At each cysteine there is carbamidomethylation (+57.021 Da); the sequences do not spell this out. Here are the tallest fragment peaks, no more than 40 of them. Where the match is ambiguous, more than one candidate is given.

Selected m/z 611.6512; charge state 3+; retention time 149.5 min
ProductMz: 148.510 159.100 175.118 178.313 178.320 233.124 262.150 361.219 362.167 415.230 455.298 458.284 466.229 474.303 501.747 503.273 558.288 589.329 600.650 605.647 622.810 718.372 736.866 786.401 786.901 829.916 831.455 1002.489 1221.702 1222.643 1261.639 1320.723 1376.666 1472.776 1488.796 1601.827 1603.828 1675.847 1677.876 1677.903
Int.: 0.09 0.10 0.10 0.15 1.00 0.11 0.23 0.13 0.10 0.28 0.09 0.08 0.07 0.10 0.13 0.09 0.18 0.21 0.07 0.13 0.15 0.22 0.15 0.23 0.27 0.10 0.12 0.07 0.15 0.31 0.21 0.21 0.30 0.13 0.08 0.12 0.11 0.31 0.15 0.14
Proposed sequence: TGGEWISSLALEDLVSR
Reliability: almost certain
Competing matches: none close
PTMs: none
Elemental formula: C80H129N21O28
Monoisotopic mass: 1831.9316 Da
Explained intensity: 41%
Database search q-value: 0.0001
Order taken from the database: T1-G3, W5-A10
Marked peaks: 1675.847 -> c16, 1376.666 -> c13, 262.150 -> y2, 718.372 -> y6, 1261.639 -> c12, 589.329 -> y5, 605.647 -> p-H2O³⁺, 1472.776 -> z13, 361.219 -> y3, 1601.827 -> z14, 831.455 -> y7, 233.124 -> c3, 159.100 -> z1, 175.118 -> y1, 474.303 -> y4, 362.167 -> c4, 458.284 -> z4, 1488.796 -> y13, 1002.489 -> b10

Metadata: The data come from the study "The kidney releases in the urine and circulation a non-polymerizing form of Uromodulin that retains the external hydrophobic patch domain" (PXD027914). Conditions of this sample: organism: Homo sapiens; method: Orbitrap Fusion Lumos, trypsin digest, EThcD. Protein digestion was performed with trypsin. Dissociation method: EThcD.